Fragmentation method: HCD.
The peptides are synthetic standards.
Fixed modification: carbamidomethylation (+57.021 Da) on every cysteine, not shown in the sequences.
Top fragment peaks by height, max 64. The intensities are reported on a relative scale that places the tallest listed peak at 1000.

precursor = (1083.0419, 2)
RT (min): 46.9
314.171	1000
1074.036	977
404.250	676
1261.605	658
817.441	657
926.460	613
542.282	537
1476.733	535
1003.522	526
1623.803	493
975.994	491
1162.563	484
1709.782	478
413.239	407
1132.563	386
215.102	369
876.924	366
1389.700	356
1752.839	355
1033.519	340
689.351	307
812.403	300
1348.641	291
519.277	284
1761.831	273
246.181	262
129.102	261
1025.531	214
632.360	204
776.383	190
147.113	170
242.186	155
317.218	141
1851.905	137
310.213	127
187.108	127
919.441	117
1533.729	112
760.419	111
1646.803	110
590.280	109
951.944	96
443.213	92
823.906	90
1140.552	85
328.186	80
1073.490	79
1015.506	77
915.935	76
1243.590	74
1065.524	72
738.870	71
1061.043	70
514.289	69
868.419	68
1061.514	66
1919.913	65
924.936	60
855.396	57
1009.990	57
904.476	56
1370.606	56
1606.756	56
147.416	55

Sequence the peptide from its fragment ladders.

The 2+ precursor ion, m/z 1083.0419, has neutral mass 2164.069 Da.

y series, read from the C-terminus, beginning at water plus a proton (19.018):
y1 147.113: +128.095 = K
y2 246.181: +99.068 = V
y3 317.218: +71.037 = A
y4 404.250: +87.032 = S
y5 519.277: +115.027 = D
y6 632.360: +113.083 = L/I
y7 760.419: +128.059 = Q
y8 817.441: +57.022 = G
y9 1003.522: +186.081 = W
y10 1132.563: +129.041 = E
y11 1261.605: +129.042 = E
y12 1389.700: +128.095 = K
y13 1476.733: +87.033 = S
y14 1623.803: +147.070 = F
y15 1752.839: +129.036 = E
y16 1851.905: +99.066 = V
Step from the last y ion to MH+: 313.17 = residues not identified by this step

b series from the N-terminal end, starting value H+ (1.007):
b2 215.102: +214.095 = a gap (could be D + V, in either order)
b3 314.171: +99.069 = V
b4 413.239: +99.068 = V
b5 542.282: +129.043 = E
b6 689.351: +147.069 = F
b7 776.383: +87.032 = S
b8 904.476: +128.093 = K
b9 1033.519: +129.043 = E
b10 1162.563: +129.044 = E
b11 1348.641: +186.078 = W
b13 1533.729: +185.088 = a gap (could be A + N, or G + Q, in either order)
b14 1646.803: +113.074 = L/I
b15 1761.831: +115.028 = D
b17 1919.913: +158.082 = a gap (could be A + S, or G + T, in either order)
The gap from the last b ion to the whole peptide (MH+, less water) is 227.15, which corresponds to a gap (could be A + R, or K + V, in either order)

Together the steps give (214.095 Da)VVEFSKEEWGQLDSAVK, with each open stretch written as its mass. Any L could be I.

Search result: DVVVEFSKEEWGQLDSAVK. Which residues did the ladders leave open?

DV accounts for the 214.095 gap (calc. 214.095).
The peptide's calculated mass is 2164.069 Da.

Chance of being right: 99%
Ion assignments:
b3 314.171
precursor-H2O(2+) 1074.036
y4 404.250
y11 1261.605
y8 817.441
y16(2+) 926.460
b5 542.282
y13 1476.733
y9 1003.522
y14 1623.803
y17(2+) 975.994
b10 1162.563
b4 413.239
y10 1132.563
b2 215.102
y15(2+) 876.924
y12 1389.700
y15 1752.839
b9 1033.519
b6 689.351
y14(2+) 812.403
b11 1348.641
y5 519.277
b15 1761.831
y2 246.181
y1-H2O 129.102
y18(2+) 1025.531
y6 632.360
b7 776.383
y1 147.113
y3 317.218
y16 1851.905
a2 187.108
b13 1533.729
y7 760.419
b14 1646.803
b17-NH3(2+) 951.944
b14(2+) 823.906
internal VVE 328.186
b9-H2O 1015.506
b16-H2O(2+) 915.935
y11-H2O 1243.590
y13(2+) 738.870
a5 514.289
y15-NH3(2+) 868.419
b17 1919.913
b16(2+) 924.936
b18(2+) 1009.990
b8 904.476